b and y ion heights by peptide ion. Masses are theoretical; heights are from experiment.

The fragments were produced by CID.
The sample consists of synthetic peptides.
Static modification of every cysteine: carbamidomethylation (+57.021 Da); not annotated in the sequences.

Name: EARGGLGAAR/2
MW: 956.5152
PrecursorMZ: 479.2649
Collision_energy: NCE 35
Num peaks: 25
175.119 20 y1
201.087 3 b2
236.119 1 b5(2+)
244.153 3 y5(2+)
246.156 1 y2
272.664 51 y6(2+)
301.174 1 y7(2+)
317.193 1 y3
321.172 2 b7(2+)
356.690 2 b8(2+)
357.188 4 b3
374.215 2 y4
379.225 2 y8(2+)
392.209 2 b9(2+)
414.210 5 b4
471.231 100 b5
487.299 1 y5
544.320 3 y6
584.315 2 b6
601.342 3 y7
641.337 10 b7
712.374 5 b8
757.443 2 y8
783.411 31 b9
828.480 5 y9

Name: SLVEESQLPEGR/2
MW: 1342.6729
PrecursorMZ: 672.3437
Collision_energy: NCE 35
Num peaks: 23
201.123 1 b2
232.140 5 y2
300.192 4 b3
361.183 1 y3
393.709 1 y7(2+)
429.234 3 b4
458.230 100 y8(2+)
458.236 100 y4
522.751 1 y9(2+)
558.277 6 b5
571.320 27 y5
572.286 13 y10(2+)
645.309 5 b6
699.378 6 y6
773.368 13 b7
786.410 12 y7
886.452 63 b8
915.453 8 y8
983.504 1 b9
1044.496 11 y9
1112.547 3 b10
1143.564 3 y10
1169.568 1 b11

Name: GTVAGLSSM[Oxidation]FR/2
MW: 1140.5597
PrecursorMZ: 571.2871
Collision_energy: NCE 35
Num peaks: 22
175.119 3 y1
258.145 6 b3
322.147 27 y5(2+)
322.187 27 y2
329.182 18 b4
386.203 6 b5
407.200 1 y7(2+)
442.718 7 y8(2+)
469.223 22 y3
492.253 16 y9(2+)
499.287 26 b6
542.776 2 y10(2+)
556.255 54 y4
586.320 11 b7
643.287 100 y5
673.352 6 b8
756.371 25 y6
813.392 90 y7
820.387 20 b9
884.429 34 y8
967.455 8 b10
983.498 2 y9

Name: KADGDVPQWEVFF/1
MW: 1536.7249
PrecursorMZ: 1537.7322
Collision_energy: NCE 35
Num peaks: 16
487.215 5 b5
541.266 50 y4
586.283 25 b6
683.336 7 b7
727.345 9 y5
811.394 22 b8
855.404 3 y6
952.456 100 y7
997.474 33 b9
1051.525 37 y8
1126.516 51 b10
1223.573 7 y10
1225.585 81 b11
1338.600 10 y11
1372.653 48 b12
1409.637 2 y12

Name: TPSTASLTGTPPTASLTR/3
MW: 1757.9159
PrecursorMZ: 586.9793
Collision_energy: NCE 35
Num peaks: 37
175.119 1 y1
195.129 1 y3(2+)
199.108 6 b2
274.164 1 y5(2+)
276.167 1 y2
286.140 1 b3
373.214 7 y7(2+)
387.187 2 b4
389.251 2 y3
421.740 39 y8(2+)
458.225 5 b5
472.264 7 y9(2+)
476.283 13 y4
500.775 2 y10(2+)
545.257 2 b6
547.320 27 y5
551.299 2 y11(2+)
607.841 1 y12(2+)
648.367 6 y6
651.357 1 y13(2+)
658.341 4 b7
686.875 1 y14(2+)
737.399 1 y15(2+)
745.420 100 y7
759.388 4 b8
780.915 3 y16(2+)
816.410 2 b9
829.441 1 y17(2+)
842.473 6 y8
917.457 9 b10
943.521 1 y9
1000.542 1 y10
1014.510 1 b11
1101.590 1 y11
1111.563 1 b12
1283.648 1 b14
1370.680 1 b15

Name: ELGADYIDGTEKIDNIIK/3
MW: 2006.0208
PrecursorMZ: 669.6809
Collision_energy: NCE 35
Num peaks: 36
243.134 1 b2
244.166 4 y4(2+)
260.197 1 y2
300.155 1 b3
358.221 1 y6(2+)
371.193 1 b4
373.281 1 y3
422.269 2 y7(2+)
486.790 1 y8(2+)
487.324 1 y4
537.314 1 y9(2+)
565.824 10 y10(2+)
602.351 2 y5
623.338 30 y11(2+)
646.804 1 b12(2+)
649.283 3 b6
679.880 42 y12(2+)
703.346 1 b13(2+)
715.435 2 y6
761.412 64 y13(2+)
762.367 13 b7
817.881 1 b15(2+)
818.925 100 y14(2+)
843.530 1 y7
854.444 7 y15(2+)
874.423 2 b16(2+)
882.954 42 y16(2+)
930.965 1 b17(2+)
934.415 1 b9
939.496 1 y17(2+)
972.572 1 y8
1035.463 1 b10
1073.620 1 y9
1130.642 1 y10
1164.505 1 b11
1245.668 1 y11

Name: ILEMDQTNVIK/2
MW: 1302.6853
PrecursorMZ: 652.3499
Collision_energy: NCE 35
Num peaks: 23
227.175 21 b2
260.197 11 y2
351.711 1 y6(2+)
356.218 18 b3
359.265 5 y3
409.224 1 y7(2+)
473.308 15 y4
474.745 4 y8(2+)
487.258 8 b4
539.266 14 y9(2+)
574.356 17 y5
595.808 20 y10(2+)
602.285 9 b5
702.414 17 y6
730.344 6 b6
817.441 41 y7
831.392 5 b7
945.435 3 b8
948.482 56 y8
1044.503 17 b9
1077.525 100 y9
1157.587 16 b10
1190.609 5 y10

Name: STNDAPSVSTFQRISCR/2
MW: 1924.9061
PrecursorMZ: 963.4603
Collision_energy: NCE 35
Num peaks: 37
303.130 1 b3
335.150 1 y2
418.157 1 b4
422.182 1 y3
489.194 1 b5
534.274 1 y8(2+)
535.266 1 y4
577.790 1 y9(2+)
586.247 1 b6
627.325 1 y10(2+)
670.841 1 y11(2+)
673.279 1 b7
691.367 1 y5
696.331 1 b13(2+)
719.367 7 y12(2+)
754.886 100 y13(2+)
772.347 1 b8
796.389 1 b15(2+)
812.399 2 y14(2+)
819.425 1 y6
859.379 1 b9
869.420 1 y15(2+)
876.404 1 b16(2+)
966.494 1 y7
1067.542 1 y8
1107.495 1 b11
1154.573 1 y9
1235.554 1 b12
1253.642 1 y10
1340.674 1 y11
1391.655 1 b13
1437.727 1 y12
1504.739 1 b14
1508.764 1 y13
1591.771 1 b15
1623.791 1 y14
1751.802 1 b16

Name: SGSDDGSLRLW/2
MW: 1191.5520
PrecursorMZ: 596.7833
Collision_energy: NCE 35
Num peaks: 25
205.097 29 y1
232.093 5 b3
318.181 45 y2
347.120 14 b4
366.214 1 y6(2+)
423.727 1 y7(2+)
438.196 8 b9(2+)
462.147 27 b5
474.282 52 y3
481.241 3 y8(2+)
494.738 17 b10(2+)
519.168 5 b6
524.757 21 y9(2+)
553.267 5 y10(2+)
587.366 100 y4
606.200 3 b7
674.398 19 y5
719.284 9 b8
731.420 57 y6
846.447 31 y7
875.385 61 b9
961.474 14 y8
988.469 71 b10
1048.506 4 y9
1105.527 1 y10

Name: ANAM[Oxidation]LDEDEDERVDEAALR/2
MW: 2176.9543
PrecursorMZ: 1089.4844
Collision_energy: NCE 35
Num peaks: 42
359.240 1 y3
404.160 3 b4
430.277 17 y4
517.244 2 b5
529.783 22 y9(2+)
559.320 60 y5
587.297 4 y10(2+)
632.271 5 b6
651.818 17 y11(2+)
674.347 7 y6
703.280 1 b12(2+)
709.331 8 y12(2+)
761.313 3 b7
773.415 69 y7
773.853 69 y13(2+)
810.328 1 b14(2+)
831.366 4 y14(2+)
874.849 1 b15(2+)
876.340 5 b8
887.908 4 y15(2+)
910.368 1 b16(2+)
929.516 15 y8
945.887 1 b17(2+)
961.426 4 y16(2+)
996.944 5 y17(2+)
1002.429 1 b18(2+)
1005.383 2 b9
1058.559 100 y9
1120.410 8 b10
1173.586 8 y10
1249.453 3 b11
1302.628 22 y11
1405.554 2 b12
1417.655 4 y12
1504.622 2 b13
1546.698 5 y13
1619.649 33 b14
1748.692 8 b15
1774.809 1 y15
1819.729 1 b16
1890.766 1 b17
1921.844 1 y16

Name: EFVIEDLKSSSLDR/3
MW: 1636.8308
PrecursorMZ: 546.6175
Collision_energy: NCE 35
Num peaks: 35
175.119 1 y1
202.119 1 y3(2+)
245.635 1 y4(2+)
277.118 2 b2
289.151 1 y5(2+)
290.146 4 y2
332.667 3 y6(2+)
376.187 2 b3
396.714 7 y7(2+)
403.230 11 y3
453.256 14 y8(2+)
487.763 1 b8(2+)
489.271 1 b4
490.262 19 y4
510.770 26 y9(2+)
531.279 2 b9(2+)
575.291 100 y10(2+)
577.294 6 y5
618.311 1 b11(2+)
618.313 1 b5
631.833 67 y11(2+)
664.326 15 y6
674.853 1 b12(2+)
681.367 29 y12(2+)
732.367 1 b13(2+)
733.340 2 b6
754.901 1 y13(2+)
792.421 1 y7
846.424 1 b7
905.505 1 y8
974.519 1 b8
1020.532 1 y9
1148.583 1 b10
1149.575 1 y10
1235.615 1 b11

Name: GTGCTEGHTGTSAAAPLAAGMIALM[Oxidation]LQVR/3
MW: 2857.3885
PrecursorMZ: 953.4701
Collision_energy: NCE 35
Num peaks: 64
274.187 6 y2
376.129 1 b4
388.228 1 y6(2+)
402.246 21 y3
451.177 2 b9(2+)
477.176 3 b5
479.688 2 b10(2+)
480.289 1 y8(2+)
515.330 33 y4
530.212 3 b11(2+)
574.320 8 y10(2+)
606.219 5 b6
609.246 1 b13(2+)
645.357 7 y12(2+)
662.365 49 y5
663.240 17 b7
680.283 6 b15(2+)
728.810 9 b16(2+)
750.425 23 y14(2+)
775.449 74 y6
785.352 13 b17(2+)
785.944 13 y15(2+)
800.299 7 b8
820.870 12 b18(2+)
821.463 18 y16(2+)
846.487 62 y7
856.389 31 b19(2+)
884.900 22 b20(2+)
900.497 15 y18(2+)
901.347 8 b9
950.420 1 b21(2+)
958.368 1 b10
959.571 9 y8
979.532 4 y20(2+)
1006.962 70 b22(2+)
1030.056 2 y21(2+)
1042.480 68 b23(2+)
1090.611 27 y9
1098.585 6 y22(2+)
1099.022 54 b24(2+)
1146.448 7 b12
1147.633 43 y10
1172.540 91 b25(2+)
1191.617 7 y24(2+)
1217.485 8 b13
1218.670 19 y11
1229.082 67 b26(2+)
1242.141 5 y25(2+)
1288.522 9 b14
1289.707 12 y12
1293.111 100 b27(2+)
1342.646 74 b28(2+)
1350.667 7 y27(2+)
1359.559 15 b15
1401.191 1 y28(2+)
1402.791 1 y13
1456.612 1 b16
1499.844 9 y14
1569.696 3 b17
1570.881 2 y15
1640.733 1 b18
1641.918 1 y16
1711.770 2 b19
1768.792 1 b20

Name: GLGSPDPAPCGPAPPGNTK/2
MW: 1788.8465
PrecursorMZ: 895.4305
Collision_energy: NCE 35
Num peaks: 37
315.166 6 b4
362.203 1 y3
412.219 1 b5
419.225 2 y4
516.278 6 y5
527.246 13 b6
548.266 7 y11(2+)
583.785 1 y12(2+)
613.330 79 y6
624.299 2 b7
632.311 25 y13(2+)
684.367 1 y7
689.825 3 y14(2+)
695.336 27 b8
738.351 95 y15(2+)
781.420 16 y8
781.867 16 y16(2+)
792.389 2 b9
810.378 26 y17(2+)
838.442 12 y9
866.920 2 y18(2+)
952.419 6 b10
998.472 3 y10
1009.441 6 b11
1095.525 100 y11
1106.494 2 b12
1166.562 4 y12
1177.531 64 b13
1263.615 82 y13
1274.583 3 b14
1371.636 1 b15
1378.642 5 y14
1428.658 2 b16
1475.695 12 y15
1542.701 3 b17
1619.748 1 y17
1643.748 3 b18